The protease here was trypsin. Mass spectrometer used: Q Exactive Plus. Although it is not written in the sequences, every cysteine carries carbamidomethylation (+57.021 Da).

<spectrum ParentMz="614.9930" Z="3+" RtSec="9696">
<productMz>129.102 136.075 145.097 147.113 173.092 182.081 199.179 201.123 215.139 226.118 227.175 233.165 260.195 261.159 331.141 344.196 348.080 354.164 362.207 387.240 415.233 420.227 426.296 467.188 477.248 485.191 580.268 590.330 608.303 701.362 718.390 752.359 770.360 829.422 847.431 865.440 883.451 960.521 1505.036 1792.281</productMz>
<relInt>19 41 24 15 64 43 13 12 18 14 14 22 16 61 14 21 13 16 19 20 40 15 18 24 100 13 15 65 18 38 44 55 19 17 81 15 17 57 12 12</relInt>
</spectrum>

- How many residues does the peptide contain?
  Peptide length = 17 residues.

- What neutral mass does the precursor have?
  1841.957 Da, the result of (m/z minus 1.00728) times 3.

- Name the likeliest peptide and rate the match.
  * SGPQDLATLLEQIGCLK (0.99)

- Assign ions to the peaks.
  {"y1-H2O": 129.102, "internal-AT-CO": 145.097, "y1": 147.113, "internal-AT": 173.092, "internal-LL-CO": 199.179, "internal-TL": 215.139, "internal-PQ": 226.118, "internal-LL": 227.175, "y2": 260.195, "internal-IGC": 331.141, "y3": 420.227, "b5-H2O": 467.188, "y4": 477.248, "b5": 485.191, "b6-H2O": 580.268, "y5": 590.330, "y6-NH3": 701.362, "y6": 718.390, "b8-H2O": 752.359, "b8": 770.360, "y7-H2O": 829.422, "y7": 847.431, "b9-H2O": 865.440, "b9": 883.451, "y8": 960.521}

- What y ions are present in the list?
  y1, y2, y3, y4, y5, y6, y7 and y8.

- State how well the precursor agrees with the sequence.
  The error is +0.8 ppm relative to the theoretical m/z of 614.9925.